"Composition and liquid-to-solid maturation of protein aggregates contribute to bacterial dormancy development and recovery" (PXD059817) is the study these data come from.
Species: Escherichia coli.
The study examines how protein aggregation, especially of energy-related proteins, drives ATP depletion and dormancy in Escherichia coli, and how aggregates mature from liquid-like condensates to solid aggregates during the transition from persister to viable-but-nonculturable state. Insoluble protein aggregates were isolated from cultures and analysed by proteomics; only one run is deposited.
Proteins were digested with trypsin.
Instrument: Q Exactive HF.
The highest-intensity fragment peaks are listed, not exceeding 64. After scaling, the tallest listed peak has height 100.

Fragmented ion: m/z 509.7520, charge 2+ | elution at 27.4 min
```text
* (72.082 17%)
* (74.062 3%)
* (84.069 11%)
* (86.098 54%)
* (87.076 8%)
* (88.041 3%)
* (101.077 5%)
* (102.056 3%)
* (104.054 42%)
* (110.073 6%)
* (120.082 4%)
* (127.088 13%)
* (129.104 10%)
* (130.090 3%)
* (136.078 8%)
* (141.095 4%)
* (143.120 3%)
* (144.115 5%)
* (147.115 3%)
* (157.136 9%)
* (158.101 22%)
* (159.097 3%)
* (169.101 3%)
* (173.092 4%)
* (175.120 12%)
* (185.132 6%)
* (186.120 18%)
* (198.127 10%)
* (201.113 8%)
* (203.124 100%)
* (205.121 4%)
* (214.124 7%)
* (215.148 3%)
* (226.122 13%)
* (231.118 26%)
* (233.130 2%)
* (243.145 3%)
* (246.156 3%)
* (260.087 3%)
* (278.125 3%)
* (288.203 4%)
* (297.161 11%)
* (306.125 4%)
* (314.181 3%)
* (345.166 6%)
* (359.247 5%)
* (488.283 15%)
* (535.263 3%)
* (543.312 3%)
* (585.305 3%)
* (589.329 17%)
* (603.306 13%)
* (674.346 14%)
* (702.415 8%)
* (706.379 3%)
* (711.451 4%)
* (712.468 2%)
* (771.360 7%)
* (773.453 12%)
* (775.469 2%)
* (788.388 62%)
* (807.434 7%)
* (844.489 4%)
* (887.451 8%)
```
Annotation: 175.120: y1; 246.156: y2; 359.247: y3; 488.283: y4; 603.306: y5; 674.346: y6; 788.388: y7; 887.451: y8; 231.118: b2; 345.166: b3; 585.305: y5-H2O; 771.360: y7-NH3; 203.124: a2; 72.082: immonium V; 86.098: immonium L/I; 102.056: immonium E; 104.054: immonium M
Matches:
1. MVNADELAR | near certain
Mods: none | Formula: C41H71N13O15S | Precursor mass error: -1.8 ppm | Intensity explained: 57% | Taxon: Escherichia coli